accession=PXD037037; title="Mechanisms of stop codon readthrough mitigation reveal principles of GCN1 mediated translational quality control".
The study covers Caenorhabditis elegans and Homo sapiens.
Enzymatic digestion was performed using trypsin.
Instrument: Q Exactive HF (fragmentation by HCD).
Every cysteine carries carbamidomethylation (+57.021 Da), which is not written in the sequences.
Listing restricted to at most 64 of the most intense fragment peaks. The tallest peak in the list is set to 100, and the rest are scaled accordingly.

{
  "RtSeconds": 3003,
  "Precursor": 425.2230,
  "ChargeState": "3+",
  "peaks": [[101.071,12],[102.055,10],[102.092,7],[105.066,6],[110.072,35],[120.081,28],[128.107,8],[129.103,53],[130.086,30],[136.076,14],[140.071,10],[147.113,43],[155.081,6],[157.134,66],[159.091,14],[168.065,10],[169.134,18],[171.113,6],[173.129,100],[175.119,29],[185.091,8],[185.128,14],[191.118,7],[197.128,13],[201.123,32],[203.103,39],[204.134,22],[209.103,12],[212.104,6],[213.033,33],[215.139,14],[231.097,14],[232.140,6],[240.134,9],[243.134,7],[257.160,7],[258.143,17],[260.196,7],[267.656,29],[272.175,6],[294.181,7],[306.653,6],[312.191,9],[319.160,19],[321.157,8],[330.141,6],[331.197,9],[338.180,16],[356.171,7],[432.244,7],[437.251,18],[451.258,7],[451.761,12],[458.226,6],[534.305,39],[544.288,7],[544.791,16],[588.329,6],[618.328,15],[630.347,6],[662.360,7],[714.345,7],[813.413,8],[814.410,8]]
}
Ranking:
* VTEAGPGGAPVYR [very high]
Modifications: none
Formula: C56H88N16O18
Calculated monoisotopic mass: 1272.6463 Da
Precursor mass error: +0.7 ppm
Matched intensity: 30%
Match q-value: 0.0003
Observed mass: 1272.647 Da
Order not fixed by the main ion series: V1-T2, E3-G5, P6-G7, G8-A9
Marked peaks:
Imm-E: 102.06
Imm-Y: 136.08
a2: 173.13
y1: 175.12
b2: 201.12
int(GPG): 212.10
y4^2+: 267.66
y2-NH3: 321.16
y2: 338.18
y3: 437.25
b5: 458.23
y4: 534.31
y6: 662.36